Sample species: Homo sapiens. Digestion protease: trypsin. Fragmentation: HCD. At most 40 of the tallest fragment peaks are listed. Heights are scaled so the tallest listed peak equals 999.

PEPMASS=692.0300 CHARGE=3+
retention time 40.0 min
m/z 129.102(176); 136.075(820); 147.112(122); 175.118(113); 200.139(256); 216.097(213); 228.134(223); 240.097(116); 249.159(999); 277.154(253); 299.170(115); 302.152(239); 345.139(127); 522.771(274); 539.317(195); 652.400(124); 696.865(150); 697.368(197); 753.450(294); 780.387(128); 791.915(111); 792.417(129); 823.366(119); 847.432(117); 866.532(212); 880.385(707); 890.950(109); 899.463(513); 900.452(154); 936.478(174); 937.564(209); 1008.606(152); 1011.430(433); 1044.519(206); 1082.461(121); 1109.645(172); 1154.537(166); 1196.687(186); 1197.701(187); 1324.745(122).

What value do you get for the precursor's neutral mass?
It is 2073.068 Da, since (m/z − 1.00728) × 3 gives that value.

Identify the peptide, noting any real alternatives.
YLSQEEQSTAALTLYTKK
How sure: almost certain, 99%
Next best: -

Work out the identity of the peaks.
147.112 is y1; 539.317 is y4; 652.400 is y5; 753.450 is y6; 866.532 is y7; 937.564 is y8; 1008.606 is y9; 1109.645 is y10; 1196.687 is y11; 1324.745 is y12; 791.915 is y14²⁺; 899.463 is y16²⁺; 277.154 is b2; 129.102 is y1-H2O; 847.432 is y15-NH3²⁺; 890.950 is y16-NH3²⁺; 249.159 is a2; 216.097 is internal SQ; 345.139 is internal SQE; 136.075 is Y immonium; 792.417 is y14²⁺ 13C; 1197.701 is y11 13C

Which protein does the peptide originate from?
HAUS augmin-like complex subunit 3 (HAUS3, Q68CZ6), residues 203 to 220.

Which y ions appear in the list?
y1, y4, y5, y6, y7, y8, y9, y10, y11, y12, y14 and y16.

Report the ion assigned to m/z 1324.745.
m/z 1324.745: y12, the last 12 residues (QSTAALTLYTKK), charge 1+.